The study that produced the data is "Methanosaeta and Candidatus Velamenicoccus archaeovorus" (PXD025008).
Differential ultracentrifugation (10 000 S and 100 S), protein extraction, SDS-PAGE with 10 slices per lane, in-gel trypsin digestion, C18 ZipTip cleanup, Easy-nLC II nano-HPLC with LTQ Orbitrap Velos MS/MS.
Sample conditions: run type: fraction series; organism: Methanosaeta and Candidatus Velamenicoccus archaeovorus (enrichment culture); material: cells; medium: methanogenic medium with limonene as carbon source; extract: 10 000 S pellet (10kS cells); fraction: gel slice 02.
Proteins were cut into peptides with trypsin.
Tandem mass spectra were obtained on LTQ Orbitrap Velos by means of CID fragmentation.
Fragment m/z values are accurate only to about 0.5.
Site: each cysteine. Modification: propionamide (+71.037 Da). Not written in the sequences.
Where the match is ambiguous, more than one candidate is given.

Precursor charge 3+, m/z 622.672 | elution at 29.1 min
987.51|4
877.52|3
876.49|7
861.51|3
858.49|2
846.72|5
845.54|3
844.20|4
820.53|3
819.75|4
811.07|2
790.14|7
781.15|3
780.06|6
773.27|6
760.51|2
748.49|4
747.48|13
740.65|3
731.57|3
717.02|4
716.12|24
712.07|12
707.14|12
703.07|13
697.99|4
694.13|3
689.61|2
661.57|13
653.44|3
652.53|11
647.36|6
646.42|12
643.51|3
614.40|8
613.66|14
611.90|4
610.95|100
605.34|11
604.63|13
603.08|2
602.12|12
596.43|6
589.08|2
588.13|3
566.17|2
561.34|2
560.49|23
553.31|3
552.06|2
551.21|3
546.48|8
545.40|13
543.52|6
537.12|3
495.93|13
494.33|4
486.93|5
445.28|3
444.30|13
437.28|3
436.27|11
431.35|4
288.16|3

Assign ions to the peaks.
444.30 [y4+]; 545.40 [y5+ +T]; 747.48 [y7+ +TT]; 876.49 [y8+ +E]; 716.12 [y14++]; 436.27 [b4+]; 760.51 [b8+]; 861.51 [b9+ +T]; 431.35 [b9++]; 495.93 [b10++ +E]; 560.49 [b11++ +E]; 661.57 [b13++ +TT]; 712.07 [b14++ +T]; 858.49 [y8-H2O+]; 652.53 [b13-H2O++]; 703.07 [b14-H2O++]; 610.95 [y12++ or b12++]; 646.42 [y6+ or b6+]; 437.28 [b4+ isotope]; 445.28 [y4+ isotope]; 748.49 [y7+ isotope]; 877.52 [y8+ isotope]

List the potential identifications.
{"KGHIPLGGTEETTTGVIR": "99%"}

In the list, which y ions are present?
y4, y5, y7, y8 and y14.

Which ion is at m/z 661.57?
m/z: 661.57 | Ion: b13++ | Description: the first 13 residues (KGHIPLGGTEETT), charge 2+